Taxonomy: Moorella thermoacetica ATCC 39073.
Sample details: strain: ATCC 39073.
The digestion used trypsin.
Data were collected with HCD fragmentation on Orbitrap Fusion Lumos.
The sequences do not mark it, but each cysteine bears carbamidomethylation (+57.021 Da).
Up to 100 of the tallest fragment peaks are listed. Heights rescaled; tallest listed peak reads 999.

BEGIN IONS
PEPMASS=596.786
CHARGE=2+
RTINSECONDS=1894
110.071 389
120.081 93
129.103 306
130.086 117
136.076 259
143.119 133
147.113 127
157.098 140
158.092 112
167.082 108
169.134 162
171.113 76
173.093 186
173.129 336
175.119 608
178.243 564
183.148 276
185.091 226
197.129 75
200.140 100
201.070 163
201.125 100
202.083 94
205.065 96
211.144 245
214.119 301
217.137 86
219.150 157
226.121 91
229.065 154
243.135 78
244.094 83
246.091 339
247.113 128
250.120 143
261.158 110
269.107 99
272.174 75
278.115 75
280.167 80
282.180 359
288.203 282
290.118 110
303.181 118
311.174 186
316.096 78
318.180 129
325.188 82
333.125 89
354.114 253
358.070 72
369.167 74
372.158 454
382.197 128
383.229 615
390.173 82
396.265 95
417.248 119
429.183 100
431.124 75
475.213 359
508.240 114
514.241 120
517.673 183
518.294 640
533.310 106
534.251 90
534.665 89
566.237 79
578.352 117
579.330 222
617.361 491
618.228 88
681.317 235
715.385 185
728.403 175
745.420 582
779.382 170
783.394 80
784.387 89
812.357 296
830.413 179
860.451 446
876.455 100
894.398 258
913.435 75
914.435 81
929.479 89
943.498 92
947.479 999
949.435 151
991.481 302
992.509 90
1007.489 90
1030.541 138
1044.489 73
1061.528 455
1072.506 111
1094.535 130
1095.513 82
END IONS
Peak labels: 175.119 y1; 288.203 y2; 417.248 y3; 518.294 y4; 617.361 y5; 745.420 y6; 860.451 y7; 947.479 y8; 1061.528 y9; 246.091 b2; 333.125 b3; 158.092 y1-NH3; 728.403 y6-NH3; 929.479 y8-H2O; 1044.489 y9-NH3; 229.065 b2-NH3; 316.096 b3-NH3; 431.124 b4-NH3
Proposed peptide: MNSDQVTELR
Reliability: 99%
Formula: C47H81N15O19S | Calculated monoisotopic mass: 1191.5554 Da | Matched intensity: 30% | Backbone bonds with an ion: 9 of 9 | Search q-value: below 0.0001 | Order taken from the database: none